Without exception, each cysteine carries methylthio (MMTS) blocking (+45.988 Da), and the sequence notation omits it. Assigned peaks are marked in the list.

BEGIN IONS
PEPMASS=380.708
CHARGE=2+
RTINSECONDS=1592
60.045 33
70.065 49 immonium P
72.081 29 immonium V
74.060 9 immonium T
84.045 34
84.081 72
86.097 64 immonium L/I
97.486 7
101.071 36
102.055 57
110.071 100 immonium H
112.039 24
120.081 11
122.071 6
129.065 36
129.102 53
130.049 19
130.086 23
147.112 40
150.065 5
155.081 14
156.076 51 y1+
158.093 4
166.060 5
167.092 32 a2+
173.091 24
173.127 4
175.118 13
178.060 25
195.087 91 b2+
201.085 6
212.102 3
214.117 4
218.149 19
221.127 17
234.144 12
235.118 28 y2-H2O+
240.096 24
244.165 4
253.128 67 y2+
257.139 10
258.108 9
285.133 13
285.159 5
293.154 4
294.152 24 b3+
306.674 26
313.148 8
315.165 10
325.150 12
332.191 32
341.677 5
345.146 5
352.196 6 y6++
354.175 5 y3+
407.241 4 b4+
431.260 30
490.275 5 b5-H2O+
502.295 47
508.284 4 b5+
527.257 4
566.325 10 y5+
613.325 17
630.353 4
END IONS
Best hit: GHVLTPH, 0.98
PTMs: none; Chemical formula: C34H53N11O9; Calculated monoisotopic mass: 759.4028 Da; Cleavages seen: 6 of 6; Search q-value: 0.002; Protein: Protein LDB19 (LDB19, Q12502); Taxon: Saccharomyces cerevisiae; Peptide ends: one end was not made by the enzyme

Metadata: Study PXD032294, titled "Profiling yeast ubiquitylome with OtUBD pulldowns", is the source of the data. This one is from Saccharomyces cerevisiae. Conditions of this sample: material: whole cell lysate, affinity pulldown eluate; medium: YPD; time: mid-exponential phase. Proteolysis was carried out with trypsin. The mass spectrometer was Q Exactive.